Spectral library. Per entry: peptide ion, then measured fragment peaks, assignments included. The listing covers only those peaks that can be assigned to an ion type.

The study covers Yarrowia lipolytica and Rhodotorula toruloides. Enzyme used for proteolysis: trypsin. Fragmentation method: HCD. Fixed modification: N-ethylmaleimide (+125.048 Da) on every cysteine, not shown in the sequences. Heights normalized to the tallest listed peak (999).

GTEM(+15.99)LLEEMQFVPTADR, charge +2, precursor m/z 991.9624
	120.080: 13 imm F
	175.118: 72 y(1)
	290.146: 32 y(2)
	361.181: 29 y(3)
	417.143: 64 b(4)-H2O
	435.158: 23 b(4)
	484.238: 71 b(5)-CH4SO
	520.247: 41 a(5)
	530.229: 31 b(5)-H2O
	548.238: 69 b(5)
	559.283: 999 y(5)
	597.326: 43 b(6)-CH4SO
	633.332: 46 a(6)
	643.311: 64 b(6)-H2O
	658.352: 187 y(6)
	661.319: 50 b(6)
	772.351: 38 b(7)-H2O
	790.364: 46 b(7)
	805.420: 178 y(7)
	901.390: 35 b(8)-H2O
	916.463: 26 y(8)-NH3
	919.404: 62 b(8)
	933.480: 181 y(8)
	1032.442: 25 b(9)-H2O
	1050.458: 29 b(9)
	1064.517: 192 y(9)
	1178.520: 45 b(10)
	1193.562: 258 y(10)
	1307.561: 22 b(11)-H2O
	1322.608: 423 y(11)
	1325.573: 77 b(11)
	1406.629: 62 b(12)-H2O
	1424.640: 60 b(12)
	1435.688: 273 y(12)
	1548.772: 74 y(13)
Certainty: almost certain, 99%

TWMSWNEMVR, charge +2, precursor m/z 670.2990
	159.092: 28 imm W
	175.118: 49 y(1)
	260.139: 411 a(2)
	288.134: 504 b(2)
	419.175: 42 b(3)
	534.270: 23 y(4)
	648.312: 119 y(5)
	834.390: 168 y(6)
	921.422: 597 y(7)
	1034.445: 38 y(8)-H2O
	1052.460: 999 y(8)
Certainty: almost certain, 99%

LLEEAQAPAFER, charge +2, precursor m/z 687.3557
	175.119: 92 y(1)
	199.181: 542 a(2)
	200.104: 64 int(AQ)
	201.087: 27 int(EA)
	215.140: 46 int(LE-CO)
	227.176: 347 b(2)
	231.097: 63 int(EE-CO)
	241.083: 51 int(EE-H2O)
	243.135: 99 int(LE)
	259.093: 113 int(EE)
	311.134: 34 int(EAQ-H2O)
	312.120: 45 int(EEA-H2O)
	329.146: 53 int(EAQ)
	330.132: 103 int(EEA)
	356.220: 127 b(3)
	372.178: 72 int(LEE)
	443.215: 68 int(LEEA)
	451.232: 32 y(3)
	457.269: 37 a(4)
	485.261: 72 b(4)
	556.302: 63 b(5)
	602.290: 32 y(5)-NH3
	619.323: 999 y(5)
	678.358: 70 parent-H2O^2+
	684.359: 41 b(6)
	690.360: 652 y(6)
	755.403: 67 b(7)
	801.400: 162 y(7)-NH3
	818.420: 571 y(7)
	889.457: 542 y(8)
	1000.492: 35 y(9)-H2O
	1018.499: 518 y(9)
	1052.540: 37 b(10)-H2O
	1129.539: 63 y(10)-H2O
	1147.542: 647 y(10)
	1260.621: 60 y(11)
Certainty: almost certain, 99%

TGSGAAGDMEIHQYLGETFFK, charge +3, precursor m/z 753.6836
	110.070: 55 imm H
	120.080: 104 imm F
	129.101: 58 y(1)-H2O
	131.081: 81 a(2)
	145.060: 51 int(GS)
	147.112: 93 y(1)
	159.075: 184 b(2)
	200.102: 50 int(GAA)
	216.096: 87 int(SGA)
	246.107: 73 b(3)
	285.118: 65 b(4)-H2O
	294.179: 97 y(2)
	356.155: 128 b(5)-H2O
	374.166: 85 b(5)
	427.192: 120 b(6)-H2O
	542.294: 72 y(4)
	635.316: 165 y(10)^2+
	691.858: 90 y(11)^2+
	728.359: 167 y(6)
	747.681: 290 parent-H2O^3+
	756.374: 50 y(12)^2+
	821.898: 218 y(13)^2+
	841.440: 87 y(7)
	879.410: 118 y(14)^2+
	907.923: 919 y(15)^2+
	934.446: 61 y(16)-H2O^2+
	943.443: 999 y(16)^2+
	978.962: 240 y(17)^2+
	1004.508: 161 y(8)
	1007.473: 530 y(18)^2+
	1050.988: 296 y(19)^2+
	1079.495: 147 y(20)^2+
	1115.540: 56 y(9)-NH3
	1132.564: 128 y(9)
	1269.626: 215 y(10)
	1382.706: 64 y(11)
Certainty: almost certain, 99%

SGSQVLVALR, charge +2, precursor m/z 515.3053
	145.060: 132 b(2)
	175.118: 392 y(1)
	315.166: 73 int(SQV)
	341.218: 92 int(QVL)
	342.141: 108 b(4)-H2O
	359.238: 286 y(3)
	360.149: 157 b(4)
	434.274: 140 y(8)-H2O^2+
	458.308: 417 y(4)
	459.220: 171 b(5)
	506.294: 319 parent-H2O^2+
	506.785: 101 parent-NH3^2+
	571.393: 999 y(5)
	670.461: 664 y(6)
	798.514: 120 y(7)
Certainty: almost certain, 99%